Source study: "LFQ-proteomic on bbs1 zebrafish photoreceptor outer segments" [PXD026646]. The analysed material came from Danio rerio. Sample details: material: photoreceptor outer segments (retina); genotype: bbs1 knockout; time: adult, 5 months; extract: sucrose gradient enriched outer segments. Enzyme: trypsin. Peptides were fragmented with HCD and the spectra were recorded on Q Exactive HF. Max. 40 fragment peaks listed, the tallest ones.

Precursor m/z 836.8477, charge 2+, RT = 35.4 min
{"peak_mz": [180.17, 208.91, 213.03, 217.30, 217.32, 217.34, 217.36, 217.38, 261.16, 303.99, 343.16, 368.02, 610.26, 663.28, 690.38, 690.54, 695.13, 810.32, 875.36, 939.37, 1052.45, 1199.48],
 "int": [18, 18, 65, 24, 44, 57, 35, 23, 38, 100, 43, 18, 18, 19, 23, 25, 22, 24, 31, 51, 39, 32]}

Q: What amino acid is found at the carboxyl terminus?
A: K, that is, lysine.

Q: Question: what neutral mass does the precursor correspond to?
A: Neutral mass = 2 × (m/z − 1.00728) = 1671.681 Da.

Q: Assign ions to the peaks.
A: y2 +NK 261.16, y6 663.28, y7 +M(+15.99) 810.32, y8 +E 939.37, y9 +I 1052.45, y10 +M(+15.99) 1199.48, b3 +LDN 343.16

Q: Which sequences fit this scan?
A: LDNMM(+15.99)IEM(+15.99)DGTENK 0.98